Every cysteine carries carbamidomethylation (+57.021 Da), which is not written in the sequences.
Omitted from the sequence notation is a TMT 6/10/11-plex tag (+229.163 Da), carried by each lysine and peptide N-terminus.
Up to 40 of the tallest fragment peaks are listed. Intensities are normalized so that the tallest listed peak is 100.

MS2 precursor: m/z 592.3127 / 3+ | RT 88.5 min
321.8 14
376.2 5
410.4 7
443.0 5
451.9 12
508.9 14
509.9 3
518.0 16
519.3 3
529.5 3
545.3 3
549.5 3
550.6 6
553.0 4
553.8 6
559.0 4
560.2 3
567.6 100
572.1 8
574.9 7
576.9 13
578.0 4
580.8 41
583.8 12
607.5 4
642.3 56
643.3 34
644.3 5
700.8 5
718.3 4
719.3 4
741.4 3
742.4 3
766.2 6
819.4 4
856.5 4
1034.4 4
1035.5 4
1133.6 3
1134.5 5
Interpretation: DEMLTTNVPEIQR
Estimated probability: 90%
Molecular formula: C72[13C]4H128N19[15N]O26S
Share of listed intensity explained: 56%
Bonds covered: 5 of 12
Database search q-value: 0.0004
Protein's organism: Homo sapiens
Measured neutral mass: 1773.916 Da
Ions assigned: 545.3 (y4+); 642.3 (y5+); 321.8 (y5++); 741.4 (y6+); 529.5 (y9++); 718.3 (b4+); 819.4 (b5+); 1034.4 (b7+); 518.0 (b7++); 1133.6 (b8+); 567.6 (b8++); 576.9 (y10-H2O++); 451.9 (b6-H2O++); 508.9 (b7-H2O++)

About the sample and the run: The sample analysed here came from Homo sapiens. Recorded for this sample: run type: fraction series; strain: Jurkat; material: cells; health: T-cell acute lymphoblastic leukemia cell line; time: 4 hours; tmt channels: vehicle (DMSO) x3, ALV1 1 µM, ALV2 1 µM; fraction: 1. Protease for the digest: trypsin. Which instrument and fragmentation? Orbitrap Fusion Lumos and CID. Expect fragment mass errors of up to 0.5 m/z.